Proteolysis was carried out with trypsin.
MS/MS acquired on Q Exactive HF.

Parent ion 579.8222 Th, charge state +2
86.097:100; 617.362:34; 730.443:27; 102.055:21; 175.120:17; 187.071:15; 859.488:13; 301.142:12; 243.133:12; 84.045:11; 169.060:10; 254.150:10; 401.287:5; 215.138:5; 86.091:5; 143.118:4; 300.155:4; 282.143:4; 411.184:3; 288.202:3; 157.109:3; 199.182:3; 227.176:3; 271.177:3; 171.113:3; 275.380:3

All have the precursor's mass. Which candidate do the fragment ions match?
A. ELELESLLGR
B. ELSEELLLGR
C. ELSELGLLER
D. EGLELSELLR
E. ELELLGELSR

D, EGLELSELLR. Series b and y, matched ions: 2 for A, 2 for B, 2 for C, 8 for D and 2 for E.

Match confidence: 0.99
Fragment ions: Imm-L/I (86.097), y5 (617.362), y6 (730.443), a1 (102.055), y1 (175.120), b2 (187.071), y7 (859.488), int LE (243.133), Imm-E-18 (84.045), b2-18 (169.060), y3 (401.287), int LE-28 (215.138), int GL-28 (143.118), b3 (300.155), b3-18 (282.143), b4-18 (411.184), y2 (288.202), y1-18 (157.109), int LL-28 (199.182), int LL (227.176), y2-17 (271.177), int GL (171.113)